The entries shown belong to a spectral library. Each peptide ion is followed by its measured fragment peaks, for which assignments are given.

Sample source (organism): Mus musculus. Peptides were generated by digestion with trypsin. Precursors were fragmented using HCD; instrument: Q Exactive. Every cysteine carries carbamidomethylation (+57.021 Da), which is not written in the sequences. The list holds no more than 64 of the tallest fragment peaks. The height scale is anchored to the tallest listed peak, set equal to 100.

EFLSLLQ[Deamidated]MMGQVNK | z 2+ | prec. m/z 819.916
120.082 71 imm F
129.103 31 y1-H2O
130.086 8 y1-NH3
136.076 19
147.113 34 y1
157.134 18
171.113 6
173.129 8 int. LS-CO
183.114 9 int. LS-H2O
183.151 7
191.118 40
201.124 27 int. LS
219.113 77
226.120 6
229.118 20
231.114 22
243.135 8 int. LQ[Deamidated]
244.130 6 y2-NH3
249.124 73 a2
259.108 16 b2-H2O
261.157 39 y2
272.161 13
277.119 65 b2
290.150 100
296.196 8
312.157 8
359.173 7
360.225 20 y3
372.193 19 b3-H2O
375.239 7
377.185 7
390.204 17 b3
416.194 13
425.242 7
441.213 40
443.253 7 int. SLLQ[Deamidated]
459.224 30 b4-H2O
477.239 14 b4
506.338 15
545.307 56 y5
554.297 17
562.322 7 a5
572.309 14 b5-H2O
590.319 6 b5
634.390 6
676.347 37 y6
807.385 47 y7
814.430 7 b7-H2O
847.496 6
918.414 7
936.433 84 y8
955.568 11
956.049 8
960.135 16
1049.517 84 y9
1091.624 22
1093.601 7
1148.656 32
1149.644 25
1162.598 33 y10
1235.685 47
1236.682 54
1249.637 51 y11
1362.724 15 y12
Assignment confidence: 99%

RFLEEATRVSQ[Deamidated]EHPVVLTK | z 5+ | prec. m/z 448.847
162.092 5
169.134 18 int. PV-CO
185.165 5
197.129 21 int. PV
207.113 77
215.140 5 int. LT
217.134 6
228.673 18
241.082 5
246.181 33
248.162 16 y2
249.126 5
276.156 6
276.182 48 a2
296.197 20 int. PVV
304.178 100 b2
310.670 5
328.721 19 y6++
361.029 6
361.245 6 y3
362.028 21
389.268 50 a3
416.719 5
417.261 86 b3
431.193 5
434.868 5
460.313 6 y4
472.779 5
473.273 8
498.948 9 y13+++
506.241 5
510.331 5 int. PVVLT
517.283 6 y9-H2O++
520.247 10
522.629 32 y14+++
546.303 46 b4
554.305 9
554.811 38
559.638 10
565.641 42 y15+++
568.774 5
596.646 9
598.299 5
602.653 30
603.320 18
604.315 6
608.656 7 y16+++
618.308 10
624.346 6
656.434 41 y6
667.843 8
675.342 6 b5
723.362 7
724.889 6
773.383 23
774.425 6 y14-H2O++
775.445 7
861.820 5
862.434 5
863.438 16
884.415 9
902.422 19
1039.468 9
2266.080 5
Assignment confidence: 85%
Alternative assignments: RFLEEATRVSQEHPVVLTK via the M+1 peak: 5%